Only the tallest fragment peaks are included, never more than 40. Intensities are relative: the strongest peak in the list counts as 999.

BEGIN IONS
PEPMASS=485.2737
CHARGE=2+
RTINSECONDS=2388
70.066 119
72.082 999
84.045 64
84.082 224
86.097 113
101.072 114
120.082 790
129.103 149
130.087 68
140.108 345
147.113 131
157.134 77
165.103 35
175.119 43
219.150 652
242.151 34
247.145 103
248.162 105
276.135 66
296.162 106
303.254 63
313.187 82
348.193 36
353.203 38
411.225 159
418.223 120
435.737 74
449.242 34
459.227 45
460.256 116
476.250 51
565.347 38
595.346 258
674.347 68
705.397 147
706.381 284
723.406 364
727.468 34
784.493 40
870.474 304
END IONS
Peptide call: VFQK(+56.03)YTK (90%)
Formula: C47H72N10O12
Calculated monoisotopic mass: 968.5331 Da
Intensity explained: 81%
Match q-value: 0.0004
Marked peaks: 72.082 immonium V; 84.045 immonium Q-17; 84.082 immonium K-17; 101.072 immonium Q; 120.082 immonium F; 129.103 y1-18; 130.087 y1-17; 147.113 y1; 219.150 a2; 247.145 b2; 248.162 y2; 276.135 int. FQ; 313.187 int. QK(+56.03); 348.193 int. K(+56.03)Y; 353.203 y5-18^2+; 411.225 y3; 435.737 y6^2+; 449.242 int. K(+56.03)YT; 460.256 int. FQK(+56.03); 476.250 int. QK(+56.03)Y; 595.346 y4; 705.397 y5-18; 706.381 y5-17; 723.406 y5; 870.474 y6

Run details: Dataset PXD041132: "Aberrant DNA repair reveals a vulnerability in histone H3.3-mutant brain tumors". The biological source of the sample is Homo sapiens. Conditions of this sample: strain: U2OS; material: cells (histone gel bands from total extract). Proteins were cut into peptides with trypsin. Fragment spectra were generated by HCD and measured on Q Exactive HF.